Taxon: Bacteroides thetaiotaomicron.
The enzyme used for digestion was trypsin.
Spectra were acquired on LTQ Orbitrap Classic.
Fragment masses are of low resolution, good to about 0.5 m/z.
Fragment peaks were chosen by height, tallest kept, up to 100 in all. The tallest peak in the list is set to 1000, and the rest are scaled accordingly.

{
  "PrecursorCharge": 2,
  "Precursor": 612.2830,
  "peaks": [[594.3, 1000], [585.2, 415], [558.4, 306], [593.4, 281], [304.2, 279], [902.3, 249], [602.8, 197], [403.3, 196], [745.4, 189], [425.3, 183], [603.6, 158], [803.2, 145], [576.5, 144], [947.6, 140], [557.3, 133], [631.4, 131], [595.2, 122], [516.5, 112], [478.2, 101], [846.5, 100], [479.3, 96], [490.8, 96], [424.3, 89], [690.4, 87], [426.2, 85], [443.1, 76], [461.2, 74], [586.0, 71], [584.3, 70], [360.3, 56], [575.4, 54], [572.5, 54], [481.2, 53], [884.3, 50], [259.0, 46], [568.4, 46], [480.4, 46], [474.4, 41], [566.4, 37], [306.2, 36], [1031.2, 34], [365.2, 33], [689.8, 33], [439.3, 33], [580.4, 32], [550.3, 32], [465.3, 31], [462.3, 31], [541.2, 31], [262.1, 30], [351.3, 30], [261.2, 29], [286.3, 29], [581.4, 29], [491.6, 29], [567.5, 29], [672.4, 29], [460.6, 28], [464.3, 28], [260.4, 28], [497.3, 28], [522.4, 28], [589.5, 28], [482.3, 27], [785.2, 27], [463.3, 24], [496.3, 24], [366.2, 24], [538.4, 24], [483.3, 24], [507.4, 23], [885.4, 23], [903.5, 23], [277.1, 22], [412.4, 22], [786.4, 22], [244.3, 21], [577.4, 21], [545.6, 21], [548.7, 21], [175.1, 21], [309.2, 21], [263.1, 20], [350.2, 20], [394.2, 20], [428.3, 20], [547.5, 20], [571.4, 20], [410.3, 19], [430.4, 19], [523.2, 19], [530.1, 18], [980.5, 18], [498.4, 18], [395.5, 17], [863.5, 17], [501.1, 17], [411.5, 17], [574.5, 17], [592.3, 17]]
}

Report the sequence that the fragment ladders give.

Charge 2+ and m/z 612.2830 put the neutral mass of the precursor at 1222.551 Da.

The y ladder begins at 19.018 (water plus a proton) and is read from the C-terminus:
y1 175.1: +156.1 = R
y2 304.2: +129.1 = E
y3 403.3: +99.1 = V
y4 516.5: +113.2 = L/I
y5 631.4: +114.9 = D
y6 745.4: +114.0 = N
y7 846.5: +101.1 = T
y8 947.6: +101.1 = T
Interval from the last y ion to the full peptide (MH+): 276.0 = a gap that fits E + F, or E + M(+15.99), or L/I + Y (order open)

b series, reading in from the N-terminus, initial value a proton (1.007):
b2 277.1: +276.1 = a gap that fits E + F, or E + M(+15.99), or L/I + Y (order open)
b4 479.3: +202.2 = a gap that fits A + M, or C + V, or D + S, or T + T (order open)
b5 593.4: +114.1 = N

Together the steps give [276.1 Da]TTNDLVER, with each open stretch written as its mass. Each L may be isoleucine.

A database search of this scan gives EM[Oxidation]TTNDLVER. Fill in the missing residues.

EM[Oxidation] accounts for the 276.1 gap (calc. 276.078).
Whole peptide: calculated 1222.550 Da, measured 1222.551.

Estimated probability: 0.99
Matched peaks:
593.4 b5+
304.2 y2+
403.3 y3+
745.4 y6+
947.6 y8+
631.4 y5+
516.5 y4+
846.5 y7+
479.3 b4+
690.4 b6-H2O+
461.2 b4-H2O+
360.3 b3-H2O+
575.4 b5-H2O+
286.3 y2-H2O+
277.1 b2+
175.1 y1+
350.2 a3+